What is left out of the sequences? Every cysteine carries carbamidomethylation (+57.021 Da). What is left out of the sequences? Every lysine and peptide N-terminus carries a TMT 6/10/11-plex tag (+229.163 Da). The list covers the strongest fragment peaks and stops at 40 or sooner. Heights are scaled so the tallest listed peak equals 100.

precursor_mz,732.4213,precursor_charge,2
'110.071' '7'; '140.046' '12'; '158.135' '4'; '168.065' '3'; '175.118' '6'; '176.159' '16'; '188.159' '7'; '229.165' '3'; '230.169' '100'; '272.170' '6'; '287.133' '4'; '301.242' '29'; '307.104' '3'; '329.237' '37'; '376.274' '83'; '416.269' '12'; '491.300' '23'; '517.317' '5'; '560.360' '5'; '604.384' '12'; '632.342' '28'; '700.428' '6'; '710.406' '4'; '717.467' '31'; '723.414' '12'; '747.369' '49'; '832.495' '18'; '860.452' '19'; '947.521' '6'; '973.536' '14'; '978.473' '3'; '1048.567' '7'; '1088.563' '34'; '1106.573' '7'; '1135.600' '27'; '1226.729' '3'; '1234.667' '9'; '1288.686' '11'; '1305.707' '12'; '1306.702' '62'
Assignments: 230.169 intact tag; 376.274 y1; 747.369 b5; 329.237 b1; 1088.563 b8; 717.467 y4; 301.242 a1; 632.342 b4; 1135.600 y8; 491.300 y2; 860.452 b6; 832.495 y5; 973.536 b7; 723.414 precursor-18^2; 416.269 b2; 604.384 y3; 1048.567 y7; 947.521 y6; 517.317 b3
Candidate: VSTDDLIDK (confidence 99%)
Mods: only the fixed ones
Chemical formula: C58[13C]8H112N12[15N]2O22
Bonds covered: 8 of 8
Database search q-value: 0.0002
Protein match: Elongation factor 1-delta (NEMVEDRAFT_v1g219557, A7SYL3)
Order taken from the database: none

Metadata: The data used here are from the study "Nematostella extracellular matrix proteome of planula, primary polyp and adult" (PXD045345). The sample comes from Nematostella vectensis. enzyme=trypsin. The instrument was Q Exactive.